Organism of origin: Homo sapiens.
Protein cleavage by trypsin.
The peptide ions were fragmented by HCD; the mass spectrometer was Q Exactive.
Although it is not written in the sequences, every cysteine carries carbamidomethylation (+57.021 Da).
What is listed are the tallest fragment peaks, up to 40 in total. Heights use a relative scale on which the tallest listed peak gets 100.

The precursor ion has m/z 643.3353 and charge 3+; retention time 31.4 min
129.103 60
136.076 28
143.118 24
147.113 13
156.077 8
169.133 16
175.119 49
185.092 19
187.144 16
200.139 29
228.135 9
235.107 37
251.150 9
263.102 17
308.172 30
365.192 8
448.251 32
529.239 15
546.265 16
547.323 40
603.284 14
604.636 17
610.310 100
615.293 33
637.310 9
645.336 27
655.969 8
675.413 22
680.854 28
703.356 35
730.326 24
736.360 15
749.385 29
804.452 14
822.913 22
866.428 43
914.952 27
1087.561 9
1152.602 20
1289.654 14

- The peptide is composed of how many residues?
  Residues: 17.

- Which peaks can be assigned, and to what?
  175.119,y1 +R
448.251,y4 +SSV
547.323,y5 +V
675.413,y6 +K
804.452,y7 +E
1152.602,y10 +GYQ
1289.654,y11 +H
645.336,y11++
680.854,y12++ +A
749.385,y13++ +H
822.913,y14++ +F
866.428,y15++ +S
914.952,y16++ +P
610.310,y16+++
169.133,a2
185.092,int PS
235.107,int SF
136.076,immonium Y

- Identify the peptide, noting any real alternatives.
  VPSFHAHGYQEKVSSVR (very strong)